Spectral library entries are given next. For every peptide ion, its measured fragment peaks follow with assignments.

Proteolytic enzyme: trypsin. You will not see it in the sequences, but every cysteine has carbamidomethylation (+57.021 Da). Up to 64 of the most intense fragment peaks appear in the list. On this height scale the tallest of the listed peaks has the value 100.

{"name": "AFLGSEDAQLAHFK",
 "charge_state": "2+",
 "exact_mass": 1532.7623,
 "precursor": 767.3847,
 "data": [[219.107, 9], [244.147, 3], [276.163, 3], [285.128, 5], [287.169, 3], [294.175, 4], [294.186, 4, "y2"], [318.173, 6], [332.102, 3], [332.191, 10, "b3"], [333.204, 7], [389.210, 4], [416.210, 5], [416.233, 2], [431.235, 41, "y3"], [442.152, 5], [448.247, 2], [458.236, 4, "b5-18"], [476.255, 3, "b5"], [477.249, 2], [484.200, 3], [484.260, 3], [497.232, 2], [502.210, 8], [502.273, 14, "y4"], [513.257, 3], [521.279, 3], [555.233, 3], [557.252, 3], [569.208, 2], [587.272, 3, "b6-18"], [589.226, 3], [597.308, 2], [615.354, 12, "y5"], [632.263, 3], [640.316, 2], [649.275, 4], [650.313, 2], [658.331, 46, "y12^2+"], [701.309, 5], [720.325, 4, "b7"], [726.386, 4, "y6-17"], [743.420, 17, "y6"], [744.356, 3], [757.872, 2], [758.877, 6, "precursor-17^2+"], [772.347, 3], [791.356, 3, "b8"], [814.449, 22, "y7"], [909.391, 3], [910.411, 4], [929.482, 27, "y8"], [1022.497, 2], [1041.517, 3, "y9-17"], [1058.539, 3, "y9"], [1059.535, 4, "y9 13C"], [1145.553, 19, "y10"], [1184.557, 9, "y11-18"], [1202.576, 73, "y11"], [1287.606, 5], [1297.646, 18, "y12-18"], [1315.648, 5, "y12"], [1462.720, 19, "y13"], [1533.761, 100, "precursor"]]}
ID confidence: 0.99